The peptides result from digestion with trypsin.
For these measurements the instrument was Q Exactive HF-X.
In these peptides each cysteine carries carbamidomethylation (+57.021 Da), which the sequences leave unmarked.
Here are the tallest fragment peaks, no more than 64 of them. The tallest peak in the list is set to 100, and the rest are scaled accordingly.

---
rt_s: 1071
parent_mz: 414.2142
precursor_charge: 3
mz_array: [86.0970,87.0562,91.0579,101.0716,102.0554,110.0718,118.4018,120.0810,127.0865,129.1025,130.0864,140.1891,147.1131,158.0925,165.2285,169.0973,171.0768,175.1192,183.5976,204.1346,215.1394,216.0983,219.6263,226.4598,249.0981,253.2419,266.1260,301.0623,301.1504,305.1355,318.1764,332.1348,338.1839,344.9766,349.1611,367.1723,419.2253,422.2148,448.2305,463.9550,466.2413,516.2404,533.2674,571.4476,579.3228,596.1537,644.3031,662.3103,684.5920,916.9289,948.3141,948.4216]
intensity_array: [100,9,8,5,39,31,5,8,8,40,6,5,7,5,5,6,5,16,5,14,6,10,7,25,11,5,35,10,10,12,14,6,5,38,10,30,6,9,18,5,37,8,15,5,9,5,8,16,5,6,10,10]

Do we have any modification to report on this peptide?
No, none to report.

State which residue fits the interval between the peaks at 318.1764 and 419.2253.
Difference 101.0489, in line with threonine (T) (residue mass 101.0477).

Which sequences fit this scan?
HQTVLENTNGK
Assignment confidence: very strong
Close rivals: none found

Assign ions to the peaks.
y1 +K (147.1131), y2 +G (204.1346), y3 +N (318.1764), y4 +T (419.2253), y5 +N (533.2674), y6 +E (662.3103), b2 +HQ (266.1260), b3 +T (367.1723), b4 +V (466.2413), b5 +L (579.3228), y1-H2O (129.1025), y1-NH3 (130.0864), y3-NH3 (301.1504), y5-NH3 (516.2404), y6-H2O (644.3031), b2-NH3 (249.0981), b3-H2O (349.1611), b4-H2O (448.2305), internal NT (216.0983), immonium L/I (86.0970), immonium N (87.0562), immonium Q (101.0716), immonium E (102.0554), immonium H (110.0718)

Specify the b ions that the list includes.
b2, b3, b4 and b5.

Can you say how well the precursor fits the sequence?
The m/z calculates to 414.2142, so the error is 0.0 ppm.